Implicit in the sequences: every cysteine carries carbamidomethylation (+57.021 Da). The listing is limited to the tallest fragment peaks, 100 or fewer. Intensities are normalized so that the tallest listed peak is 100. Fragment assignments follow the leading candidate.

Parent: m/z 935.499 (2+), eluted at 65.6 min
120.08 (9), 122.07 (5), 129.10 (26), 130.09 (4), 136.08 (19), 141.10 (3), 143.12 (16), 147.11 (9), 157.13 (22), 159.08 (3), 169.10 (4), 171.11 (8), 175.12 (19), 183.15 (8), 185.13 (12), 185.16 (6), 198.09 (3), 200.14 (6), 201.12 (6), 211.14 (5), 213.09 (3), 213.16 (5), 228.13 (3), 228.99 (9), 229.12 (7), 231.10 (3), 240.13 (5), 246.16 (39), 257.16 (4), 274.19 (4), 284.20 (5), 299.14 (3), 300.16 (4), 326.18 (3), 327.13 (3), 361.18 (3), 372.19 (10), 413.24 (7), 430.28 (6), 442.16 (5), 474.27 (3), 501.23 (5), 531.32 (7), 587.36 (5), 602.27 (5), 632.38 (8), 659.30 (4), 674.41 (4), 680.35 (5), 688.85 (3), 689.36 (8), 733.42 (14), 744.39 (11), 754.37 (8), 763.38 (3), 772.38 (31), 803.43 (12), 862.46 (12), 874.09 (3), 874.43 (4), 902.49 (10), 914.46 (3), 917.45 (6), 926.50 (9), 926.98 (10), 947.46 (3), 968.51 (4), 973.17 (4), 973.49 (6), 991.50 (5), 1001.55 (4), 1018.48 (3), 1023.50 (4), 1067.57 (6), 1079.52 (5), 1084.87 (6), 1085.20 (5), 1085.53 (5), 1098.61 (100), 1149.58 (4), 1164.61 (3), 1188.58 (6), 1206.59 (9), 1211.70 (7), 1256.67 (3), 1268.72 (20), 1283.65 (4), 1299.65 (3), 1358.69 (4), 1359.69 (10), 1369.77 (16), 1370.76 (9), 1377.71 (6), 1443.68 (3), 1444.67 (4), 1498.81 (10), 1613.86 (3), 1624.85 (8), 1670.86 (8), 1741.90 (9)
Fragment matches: {"175.12": "y1 +R", "246.16": "y2 +A", "361.18": "y3 +D", "474.27": "y4 +L", "587.36": "y5 +I", "803.43": "y7 +SE", "902.49": "y8 +V", "1001.55": "y9 +V", "1098.61": "y10 +P", "1211.70": "y11 +L", "1268.72": "y12 +G", "1369.77": "y13 +T", "1498.81": "y14 +E", "1613.86": "y15 +D", "1670.86": "y16 +G", "1741.90": "y17 +A", "200.14": "b2 +KA", "257.16": "b3 +G", "372.19": "b4 +D", "501.23": "b5 +E", "602.27": "b6 +T", "659.30": "b7 +G", "772.38": "b8 +L", "968.51": "b10 +PV", "1067.57": "b11 +V", "1283.65": "b13 +SE", "1624.85": "b16 +ILD", "862.46": "y17-H2O^2", "240.13": "b3-NH3", "754.37": "b8-H2O", "744.39": "a8", "926.50": "precursor-H2O^2", "926.98": "precursor-NH3^2", "143.12": "internal GL-CO", "159.08": "internal TG", "171.11": "internal GL", "183.15": "internal LP-CO", "201.12": "internal LD-CO", "211.14": "internal LP", "213.09": "internal ET-H2O", "229.12": "internal LD", "231.10": "internal ET", "300.16": "internal LDA", "413.24": "internal ILDA"}
Peptide: KAGDETGLPVVSEILDAR
How sure: very high
Modified residues: none; Explained intensity: 58%; Backbone bonds with an ion: 16 of 17; Order not shown by the fragments: S12-E13

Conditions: The proteins had been digested by trypsin. Measured on Orbitrap Exploris 480 (HCD).